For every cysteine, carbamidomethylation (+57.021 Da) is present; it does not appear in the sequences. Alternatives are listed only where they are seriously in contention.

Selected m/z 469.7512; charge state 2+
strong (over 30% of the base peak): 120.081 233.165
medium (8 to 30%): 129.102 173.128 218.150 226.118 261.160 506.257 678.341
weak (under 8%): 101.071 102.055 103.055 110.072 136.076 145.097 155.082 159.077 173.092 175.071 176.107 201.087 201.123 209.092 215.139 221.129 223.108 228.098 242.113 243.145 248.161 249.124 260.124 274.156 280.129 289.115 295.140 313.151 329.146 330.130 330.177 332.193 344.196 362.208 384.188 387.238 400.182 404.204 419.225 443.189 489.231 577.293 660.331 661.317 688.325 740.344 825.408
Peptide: LFTASSNKA
Confidence: 99%
Modified residues: none; Formula: C41H67N11O14; Monoisotopic mass: 937.4869 Da; Bonds covered: 7 of 8
Fragment annotation:
218.150,y2
332.193,y3
419.225,y4
506.257,y5
577.293,y6
678.341,y7
825.408,y8
261.160,b2
362.208,b3
201.123,y2-NH3
489.231,y5-NH3
660.331,y7-H2O
661.317,y7-NH3
404.204,y8-H2O++
344.196,b3-H2O
233.165,a2
145.097,internal TA-CO
155.082,internal TA-H2O
159.077,internal AS
173.092,internal TA
175.071,internal SS
221.129,internal FT-CO
242.113,internal TAS-H2O
243.145,internal NK
249.124,internal FT
260.124,internal TAS
289.115,internal SSN
330.177,internal SNK
120.081,immonium F

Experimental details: The sample material stems from Synechococcus elongatus PCC 7942 = FACHB-805. The sample: strain: PCC 7942; material: isolated thylakoid membranes; genotype: wild type; medium: BG11; treatment: growth light (40 µmol photons m-2 s-1); time: 14 days. Digest: trypsin. Data acquired on Q Exactive.